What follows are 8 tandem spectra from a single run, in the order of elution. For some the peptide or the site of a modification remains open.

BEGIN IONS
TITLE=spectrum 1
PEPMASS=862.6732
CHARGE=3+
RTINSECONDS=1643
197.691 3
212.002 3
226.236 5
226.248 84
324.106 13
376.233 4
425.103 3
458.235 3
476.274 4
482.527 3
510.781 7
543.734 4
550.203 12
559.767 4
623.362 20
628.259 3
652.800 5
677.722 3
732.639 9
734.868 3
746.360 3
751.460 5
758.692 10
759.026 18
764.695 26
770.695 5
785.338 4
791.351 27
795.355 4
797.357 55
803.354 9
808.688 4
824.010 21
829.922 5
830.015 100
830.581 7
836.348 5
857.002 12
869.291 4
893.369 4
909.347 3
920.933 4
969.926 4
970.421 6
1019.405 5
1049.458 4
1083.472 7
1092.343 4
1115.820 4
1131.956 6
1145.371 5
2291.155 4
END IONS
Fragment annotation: y5 (623.362); y6 +K (751.460); y6^2+ (376.233); y8^2+ +AE (476.274); y9^2+ +S[Phospho] (559.767); y11^2+ +AD (652.800); y19^2+ (1131.956); b2 +RS[Phospho] (324.106); b4 +PE (550.203); y9-98^2+ (510.781); y14-98^2+ (795.355); y17-98^2+ (969.926); b15-98^2+ (869.291); prec-98^3+ (830.015); prec-17^3+ (857.002); int(ADS[Phospho]A) (425.103); y17-98^2+ iso1 (970.421)
Suggested sequence: RS[Phospho]PEPHDSS[Phospho]EADS[Phospho]AEKPTHIR
Confidence: tentative, 45%
Lower-ranked matches: RS[Phospho]PEPHDS[Phospho]SEADS[Phospho]AEKPTHIR (tentative, 40%)
The fragments leave the site open.

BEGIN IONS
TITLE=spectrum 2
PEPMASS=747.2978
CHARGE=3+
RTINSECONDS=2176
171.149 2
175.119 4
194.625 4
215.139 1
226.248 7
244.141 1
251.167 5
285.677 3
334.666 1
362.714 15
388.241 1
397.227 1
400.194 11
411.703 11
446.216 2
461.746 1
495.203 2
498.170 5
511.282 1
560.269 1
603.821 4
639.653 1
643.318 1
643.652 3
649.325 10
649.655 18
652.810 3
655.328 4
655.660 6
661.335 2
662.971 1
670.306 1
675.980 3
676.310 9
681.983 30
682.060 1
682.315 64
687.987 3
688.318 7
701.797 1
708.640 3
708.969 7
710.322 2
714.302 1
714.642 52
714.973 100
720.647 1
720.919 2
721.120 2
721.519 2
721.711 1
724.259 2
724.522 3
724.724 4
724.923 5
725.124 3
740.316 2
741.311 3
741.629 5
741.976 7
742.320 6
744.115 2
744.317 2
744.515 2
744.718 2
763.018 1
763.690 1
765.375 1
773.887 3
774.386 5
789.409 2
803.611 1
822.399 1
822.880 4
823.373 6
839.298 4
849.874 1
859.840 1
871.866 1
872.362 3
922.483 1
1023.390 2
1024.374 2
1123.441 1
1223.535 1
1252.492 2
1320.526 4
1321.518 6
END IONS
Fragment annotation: y1 +R (175.119); y3 +GR (388.241); y3^2+ (194.625); y4^2+ +I (251.167); y5^2+ +S[Phospho] (334.666); y7 +PG (822.399); y7^2+ (411.703); y8^2+ +S[Phospho] (495.203); y12^2+ (701.797); y15^2+ +PEN (871.866); b2 +SR (244.141); b4 +SS[Phospho] (498.170); b6 +PE (724.259); b9 +NGQ (1023.390); y5-98^2+ (285.677); y7-98^2+ (362.714); y8-98^2+ (446.216); y10-98^2+ (560.269); y12-98^2+ (652.810); y15-98^2+ (822.880); b4-98 (400.194); b12-98 (1320.526); prec-98^3+ (714.642); prec-17^3+ (741.629); prec-98^3+ iso1 (714.973)
Suggested sequence: SRSS[Phospho]PENGQVES[Phospho]PGS[Phospho]IGRR
Confidence: good, 85%
Lower-ranked matches: SRS[Phospho]SPENGQVES[Phospho]PGS[Phospho]IGRR (speculative, 10%)
The fragments leave the site open.

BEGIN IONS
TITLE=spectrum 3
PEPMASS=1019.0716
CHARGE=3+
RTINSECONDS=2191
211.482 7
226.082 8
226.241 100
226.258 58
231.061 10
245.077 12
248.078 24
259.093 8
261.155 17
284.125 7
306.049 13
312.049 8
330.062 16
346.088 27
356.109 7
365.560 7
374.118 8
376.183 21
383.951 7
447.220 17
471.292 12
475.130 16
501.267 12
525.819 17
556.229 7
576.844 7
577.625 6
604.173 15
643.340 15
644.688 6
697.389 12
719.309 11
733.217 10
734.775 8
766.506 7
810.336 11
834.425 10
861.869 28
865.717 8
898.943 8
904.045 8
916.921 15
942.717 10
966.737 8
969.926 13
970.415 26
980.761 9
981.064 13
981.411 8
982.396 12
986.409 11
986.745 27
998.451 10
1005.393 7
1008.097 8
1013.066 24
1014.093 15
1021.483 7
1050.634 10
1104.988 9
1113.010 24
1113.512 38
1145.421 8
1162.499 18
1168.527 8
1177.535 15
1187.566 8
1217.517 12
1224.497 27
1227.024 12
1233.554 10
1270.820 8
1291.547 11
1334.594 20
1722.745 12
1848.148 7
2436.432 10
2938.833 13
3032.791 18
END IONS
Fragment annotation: y2 +NK (261.155); y4 +PI (471.292); y6 +PE (697.389); y9 +PKK (1050.634); y9^2+ (525.819); y14^2+ (834.425); y15^2+ +E (898.943); y22^3+ (904.045); b2 +DD (231.061); b3 +D (346.088); b4 +E (475.130); b5 +E (604.173); b6 +E (733.217); y19-98^2+ (1113.010); y20-98^2+ (1177.535); y20-18^2+ (1217.517); prec-98^3+ (986.409); prec-18^3+ (1013.066); int(DEE-18) (356.109); int(DEE) (374.118); prec-98^3+ iso1 (986.745); y19-98^2+ iso1 (1113.512)
Suggested sequence: DDDEEEDS[Phospho]EDEEEEETPKKPEPINK
Confidence: good, 85%

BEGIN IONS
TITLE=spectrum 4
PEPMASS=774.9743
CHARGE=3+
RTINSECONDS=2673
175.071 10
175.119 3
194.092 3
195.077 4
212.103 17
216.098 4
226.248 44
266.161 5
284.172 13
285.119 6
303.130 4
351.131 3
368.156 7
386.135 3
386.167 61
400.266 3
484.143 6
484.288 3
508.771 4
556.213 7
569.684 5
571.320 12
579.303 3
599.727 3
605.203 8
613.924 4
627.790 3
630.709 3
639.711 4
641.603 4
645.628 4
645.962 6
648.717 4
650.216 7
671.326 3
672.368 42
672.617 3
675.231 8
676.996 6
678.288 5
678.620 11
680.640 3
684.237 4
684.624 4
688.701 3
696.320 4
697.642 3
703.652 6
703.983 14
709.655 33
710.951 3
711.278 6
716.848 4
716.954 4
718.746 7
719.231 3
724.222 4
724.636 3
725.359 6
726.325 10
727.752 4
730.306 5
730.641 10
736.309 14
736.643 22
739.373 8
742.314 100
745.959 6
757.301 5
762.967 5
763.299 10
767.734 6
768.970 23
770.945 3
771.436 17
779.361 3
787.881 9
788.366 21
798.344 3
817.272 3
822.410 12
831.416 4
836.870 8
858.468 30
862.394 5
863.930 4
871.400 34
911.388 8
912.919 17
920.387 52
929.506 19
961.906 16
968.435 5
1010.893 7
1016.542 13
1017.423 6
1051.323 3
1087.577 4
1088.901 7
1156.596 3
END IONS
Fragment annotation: y2 +HK (284.172); y4 +SL (484.288); y5 +S (571.320); y6 +T (672.368); y7 +V (771.436); y8 +S (858.468); y9 +A (929.506); y10 +S (1016.542); y10^2+ (508.771); y11 +A (1087.577); y12^2+ +S[Phospho] (627.790); y13^2+ +H (696.320); y15^2+ +PS (788.366); y17^2+ +PS[Phospho] (920.387); y18^2+ +T[Phospho] (1010.893); y19^3+ +Q (716.954); y20^3+ +S (745.959); b2 +SS (175.071); b3 +Q (303.130); b4 +T[Phospho] (484.143); b20^2+ (1088.901); y2-18 (266.161); y12-98 (1156.596); y15-98^2+ (739.373); y15-18^2+ (779.361); y17-98^2+ (871.400); y17-18^2+ (911.388); y18-98^2+ (961.906); b3-18 (285.119); b4-98 (386.167); b6-98 (650.216); b9-18 (1051.323); b10-98^2+ (569.684); b11-98^2+ (605.203); b12-98^2+ (648.717); b12-18^2+ (688.701); b13-98^2+ (684.237); b13-18^2+ (724.222); b14-98^2+ (727.752); b14-18^2+ (767.734); b15-18^2+ (817.272); prec-98^3+ (742.314); prec-18^3+ (768.970); int(SQ) (216.098)
Suggested sequence: SSQT[Phospho]PS[Phospho]PSHS[Phospho]ASASVTSSLHK
Confidence: good, 95%

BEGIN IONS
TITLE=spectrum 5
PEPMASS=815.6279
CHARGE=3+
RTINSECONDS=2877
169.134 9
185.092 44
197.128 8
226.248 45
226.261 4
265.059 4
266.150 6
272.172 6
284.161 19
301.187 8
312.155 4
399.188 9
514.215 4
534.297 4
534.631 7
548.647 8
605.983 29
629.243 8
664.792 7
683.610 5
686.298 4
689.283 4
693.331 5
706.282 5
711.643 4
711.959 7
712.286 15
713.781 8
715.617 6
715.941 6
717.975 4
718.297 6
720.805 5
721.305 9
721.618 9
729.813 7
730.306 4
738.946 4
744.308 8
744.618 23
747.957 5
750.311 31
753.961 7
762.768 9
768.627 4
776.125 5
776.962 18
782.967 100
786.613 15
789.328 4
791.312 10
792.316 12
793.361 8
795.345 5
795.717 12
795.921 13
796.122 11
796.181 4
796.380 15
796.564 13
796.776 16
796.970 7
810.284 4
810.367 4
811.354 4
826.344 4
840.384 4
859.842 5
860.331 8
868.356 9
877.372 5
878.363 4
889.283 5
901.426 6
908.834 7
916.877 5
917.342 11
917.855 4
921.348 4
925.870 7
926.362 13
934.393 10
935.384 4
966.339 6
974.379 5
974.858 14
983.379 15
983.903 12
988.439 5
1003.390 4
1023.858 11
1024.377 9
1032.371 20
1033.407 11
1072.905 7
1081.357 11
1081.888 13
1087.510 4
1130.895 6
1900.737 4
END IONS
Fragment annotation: y7 (889.283); y12^2+ (762.768); y15^2+ +DYE (966.339); y16^2+ +D (1023.858); y17^2+ +D (1081.357); y18^2+ +V (1130.895); y19^3+ +P (786.613); b2 +SP (185.092); b3 +V (284.161); b4 +D (399.188); b5 +D (514.215); b6 +D (629.243); b8 +YE (921.348); y2-18 (265.059); y7-98 (791.312); y12-98^2+ (713.781); y15-98^2+ (917.342); y16-98^2+ (974.858); y17-98^2+ (1032.371); b3-18 (266.150); b12-18^2+ (686.298); b13-98^2+ (729.813); b18-18^2+ (1072.905); prec-98^3+ (782.967); int(PVD) (312.155)
Suggested sequence: SPVDDDYEPNRTS[Phospho]PRGS[Phospho]ES[Phospho]P
Confidence: fair, 75%
Lower-ranked matches: SPVDDDYEPNRT[Phospho]SPRGS[Phospho]ES[Phospho]P (speculative, 15%)
The fragments leave the site open.

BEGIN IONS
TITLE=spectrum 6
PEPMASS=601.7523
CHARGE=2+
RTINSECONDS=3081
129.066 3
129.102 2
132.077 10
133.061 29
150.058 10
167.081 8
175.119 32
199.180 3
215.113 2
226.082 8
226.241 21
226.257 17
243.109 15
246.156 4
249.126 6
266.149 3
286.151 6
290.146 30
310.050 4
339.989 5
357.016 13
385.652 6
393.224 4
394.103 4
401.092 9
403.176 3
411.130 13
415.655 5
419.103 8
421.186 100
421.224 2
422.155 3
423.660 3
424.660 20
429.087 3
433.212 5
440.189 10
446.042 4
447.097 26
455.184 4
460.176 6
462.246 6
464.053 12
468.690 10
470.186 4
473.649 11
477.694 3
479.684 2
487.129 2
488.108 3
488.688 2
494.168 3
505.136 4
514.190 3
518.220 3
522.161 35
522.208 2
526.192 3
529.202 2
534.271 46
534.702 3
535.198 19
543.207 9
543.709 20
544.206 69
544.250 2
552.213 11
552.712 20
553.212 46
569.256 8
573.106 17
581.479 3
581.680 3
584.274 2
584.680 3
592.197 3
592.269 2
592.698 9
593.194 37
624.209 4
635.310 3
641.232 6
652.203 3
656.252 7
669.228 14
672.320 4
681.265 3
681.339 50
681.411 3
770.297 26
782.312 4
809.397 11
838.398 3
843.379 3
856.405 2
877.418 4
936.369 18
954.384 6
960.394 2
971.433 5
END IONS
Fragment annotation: y1 +R (175.119); y2 +D (290.146); y3 +M (421.186); y4 +I (534.271); y5 +F (681.339); y6 +Q (809.397); y7 +C[Trioxidation] (960.394); b2 +NQ (243.109); b3 +C[Trioxidation] (394.103); b4 +Q (522.161); b5 +F (669.228); b6 +I (782.312); y3-18 (403.176); b2-17 (226.082); b4-17 (505.136); b5-17 (652.203); a2 (215.113); a4 (494.168); a5 (641.232)
Suggested sequence: NQC[Trioxidation]QFIMDR
Confidence: good, 90%

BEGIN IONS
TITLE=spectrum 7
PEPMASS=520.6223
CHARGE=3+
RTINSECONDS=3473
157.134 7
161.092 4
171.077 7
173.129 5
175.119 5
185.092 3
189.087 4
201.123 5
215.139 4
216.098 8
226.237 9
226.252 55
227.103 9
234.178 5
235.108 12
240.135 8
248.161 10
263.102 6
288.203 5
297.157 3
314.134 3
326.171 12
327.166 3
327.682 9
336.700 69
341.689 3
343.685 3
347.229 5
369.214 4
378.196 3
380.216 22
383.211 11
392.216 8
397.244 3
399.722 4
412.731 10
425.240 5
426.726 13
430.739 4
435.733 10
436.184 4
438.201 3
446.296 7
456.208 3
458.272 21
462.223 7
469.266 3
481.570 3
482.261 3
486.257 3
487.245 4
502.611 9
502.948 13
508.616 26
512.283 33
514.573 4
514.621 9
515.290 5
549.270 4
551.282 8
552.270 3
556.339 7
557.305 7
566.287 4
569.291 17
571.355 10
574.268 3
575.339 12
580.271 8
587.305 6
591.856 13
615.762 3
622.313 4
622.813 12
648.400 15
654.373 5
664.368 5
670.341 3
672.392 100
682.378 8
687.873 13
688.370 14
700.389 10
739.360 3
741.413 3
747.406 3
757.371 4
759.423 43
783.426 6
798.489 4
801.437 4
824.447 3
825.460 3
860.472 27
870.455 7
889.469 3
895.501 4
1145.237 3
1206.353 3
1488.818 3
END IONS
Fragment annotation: y2 +TK (248.161); y3 +V (347.229); y4 +V (446.296); y5 +E (575.339); y6 +P (672.392); y6^2+ (336.700); y7 +S (759.423); y7^2+ (380.216); y8 +T (860.472); y8^2+ (430.739); b5 (587.305); b6 +L (700.389); b7 +T (801.437); y4-17^2+ (215.139); y7-18 (741.413); b2-18 (240.135); b3-18^2+ (185.092); b4-18 (482.261); b5-18 (569.291); b6-18 (682.378); b6-18^2+ (341.689); b7-18 (783.426); b7-18^2+ (392.216); b8-18 (870.455); b8-18^2+ (435.733); b10-17^2+ (549.270); prec-18^3+ (514.621); int(TS-28) (161.092); int(TS-18) (171.077); int(LS-28) (173.129); int(TS) (189.087); int(LS) (201.123); int(PE) (227.103); int(SPE) (314.134); int(PEV) (326.171); int(PEVV) (425.240)
Suggested sequence: EKELSLTSPEVVTK
Confidence: firm, 99%

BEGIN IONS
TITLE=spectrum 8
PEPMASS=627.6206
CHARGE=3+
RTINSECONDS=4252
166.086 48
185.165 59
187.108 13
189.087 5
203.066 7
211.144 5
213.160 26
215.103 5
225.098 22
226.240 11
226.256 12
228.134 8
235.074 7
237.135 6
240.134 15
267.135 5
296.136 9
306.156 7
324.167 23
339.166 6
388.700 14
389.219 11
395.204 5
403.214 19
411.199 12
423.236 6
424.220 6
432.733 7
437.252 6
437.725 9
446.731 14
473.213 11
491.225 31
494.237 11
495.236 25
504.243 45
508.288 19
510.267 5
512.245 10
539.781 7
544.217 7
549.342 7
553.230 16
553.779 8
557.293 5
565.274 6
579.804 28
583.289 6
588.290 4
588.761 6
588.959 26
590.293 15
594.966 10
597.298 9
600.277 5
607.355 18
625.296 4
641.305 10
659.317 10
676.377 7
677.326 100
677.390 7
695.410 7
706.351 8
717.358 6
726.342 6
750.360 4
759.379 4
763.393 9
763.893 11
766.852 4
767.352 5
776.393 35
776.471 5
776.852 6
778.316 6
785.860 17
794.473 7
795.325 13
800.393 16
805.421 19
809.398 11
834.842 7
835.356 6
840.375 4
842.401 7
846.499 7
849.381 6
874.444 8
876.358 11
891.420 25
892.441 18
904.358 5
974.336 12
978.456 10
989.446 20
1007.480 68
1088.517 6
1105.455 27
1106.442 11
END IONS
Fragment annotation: y1 +F (166.086); y2 +T (267.135); y4 +HS (491.225); y5 +V (590.293); y6 +S (677.326); y6^2+ (339.166); y7 +V (776.393); y7^2+ (388.700); y8 +D (891.420); y9 +S (978.456); y15^2+ (834.842); b2 +VL (213.160); b4 +SH (437.252); b5 +A (508.288); b6 +V (607.355); b10 (1105.455); b10^2+ (553.230); y4-18 (473.213); y6-18 (659.317); y11-98^2+ (588.761); y15-98^2+ (785.860); y16-98^2+ (842.401); b7-98 (676.377); b8-98 (805.421); b8-98^2+ (403.214); b9-98^2+ (446.731); b10-98 (1007.480); b10-98^2+ (504.243); b11-98^2+ (553.779); b12-98^2+ (597.298); b16-98^2+ (809.398); b16-18^2+ (849.381); a2 (185.165); int(VS) (187.108); int(ST) (189.087); int(SD) (203.066); int(DV) (215.103); int(SH) (225.098); int(VH) (237.135); int(SHA) (296.136); int(SVH-18) (306.156); int(SVH) (324.167); int(SHAV) (395.204); int(SVHS) (411.199); int(VSVH) (423.236)
Suggested sequence: VLSHAVS[Phospho]ESDVSVHSTF
Confidence: firm, 99%

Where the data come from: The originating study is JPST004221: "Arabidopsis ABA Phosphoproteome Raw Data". The sample material stems from Arabidopsis thaliana. The study tracks how the Arabidopsis phosphoproteome responds to abscisic acid over time in shoots and roots. Two-week-old wild-type Col-0 seedlings were treated with 50 µM ABA for 0, 15, 30 and 90 min, with three independent biological replicates per condition. Conditions of this sample: strain: Col-0; genotype: wild type; material: root; treatment: abscisic acid (ABA); dose: 50 µM; time: 0 min; extract: phosphopeptide enrichment (HAMMOC). Digestion of the proteins employed trypsin. Precursors were fragmented using HCD; instrument: Q Exactive.